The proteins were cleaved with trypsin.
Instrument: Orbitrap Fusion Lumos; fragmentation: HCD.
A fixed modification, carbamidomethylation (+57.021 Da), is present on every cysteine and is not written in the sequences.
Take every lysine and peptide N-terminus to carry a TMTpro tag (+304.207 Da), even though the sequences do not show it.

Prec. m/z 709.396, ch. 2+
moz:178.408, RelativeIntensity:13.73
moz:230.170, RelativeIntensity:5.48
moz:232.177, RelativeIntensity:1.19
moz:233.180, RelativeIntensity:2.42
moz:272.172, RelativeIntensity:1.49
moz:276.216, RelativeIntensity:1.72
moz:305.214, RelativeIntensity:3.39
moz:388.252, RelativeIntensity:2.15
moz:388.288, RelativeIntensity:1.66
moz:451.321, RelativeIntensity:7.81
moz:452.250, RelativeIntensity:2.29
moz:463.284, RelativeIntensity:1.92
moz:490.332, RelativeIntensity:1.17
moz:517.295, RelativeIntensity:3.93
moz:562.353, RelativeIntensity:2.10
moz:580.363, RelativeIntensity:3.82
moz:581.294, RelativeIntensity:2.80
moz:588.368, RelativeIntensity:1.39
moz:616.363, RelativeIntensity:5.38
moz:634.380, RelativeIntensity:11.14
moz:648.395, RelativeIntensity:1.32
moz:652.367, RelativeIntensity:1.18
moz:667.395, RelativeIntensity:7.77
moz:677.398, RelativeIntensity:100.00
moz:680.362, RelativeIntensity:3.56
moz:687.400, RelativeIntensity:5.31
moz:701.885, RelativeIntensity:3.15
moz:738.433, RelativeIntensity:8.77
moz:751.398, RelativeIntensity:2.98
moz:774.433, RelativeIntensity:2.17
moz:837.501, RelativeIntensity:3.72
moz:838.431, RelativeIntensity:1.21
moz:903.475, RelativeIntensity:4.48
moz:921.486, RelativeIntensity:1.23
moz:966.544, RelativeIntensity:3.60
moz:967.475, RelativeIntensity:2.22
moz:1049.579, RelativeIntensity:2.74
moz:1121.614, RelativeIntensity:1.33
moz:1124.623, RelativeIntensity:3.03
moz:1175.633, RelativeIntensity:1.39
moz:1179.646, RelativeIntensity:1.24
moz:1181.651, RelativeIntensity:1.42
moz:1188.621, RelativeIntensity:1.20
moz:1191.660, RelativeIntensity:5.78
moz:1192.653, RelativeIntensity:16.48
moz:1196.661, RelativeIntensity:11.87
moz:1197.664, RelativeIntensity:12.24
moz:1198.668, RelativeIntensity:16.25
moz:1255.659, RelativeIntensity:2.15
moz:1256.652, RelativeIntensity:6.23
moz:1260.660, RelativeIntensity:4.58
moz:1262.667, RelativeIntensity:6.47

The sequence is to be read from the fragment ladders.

Neutral precursor mass: 1416.777 Da, from m/z 709.396 at charge 2+.

y series (read from the C-terminus; start 19.018, water plus a proton):
y1 451.321: +432.303 = K(+304.21)
y2 580.363: +129.042 = E
y3 667.395: +87.032 = S
y4 738.433: +71.038 = A
y5 837.501: +99.068 = V
y6 966.544: +129.043 = E
Step from the last y ion to MH+: 451.24 = M(+15.99) with the terminal +304.21

Here is the b series, read from the N-terminus and starting from a proton (1.007):
b1 452.250: +451.243 = M(+15.99) with the terminal +304.21
b2 581.294: +129.044 = E
b3 680.362: +99.068 = V
b4 751.398: +71.036 = A
b5 838.431: +87.033 = S
b6 967.475: +129.044 = E
Taking water and the last b ion from MH+ leaves 432.30 = K(+304.21)

We match the spectrum to M(ox)EVASEK, calculated mass 1416.778 Da.

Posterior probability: 0.99
Fragment matches:
- precursor-CH4SO++, 677.398
- y4, 738.433
- y1, 451.321
- y3, 667.395
- b3-CH4SO, 616.363
- b4-CH4SO, 687.400
- b6-CH4SO, 903.475
- b2-CH4SO, 517.295
- y2, 580.363
- y5, 837.501
- y6, 966.544
- b3, 680.362
- whole tag, 305.214
- b4, 751.398
- b2, 581.294
- b1, 452.250
- b6, 967.475
- b5-CH4SO, 774.433
- y2-H2O, 562.353
- b5, 838.431
- a3, 652.367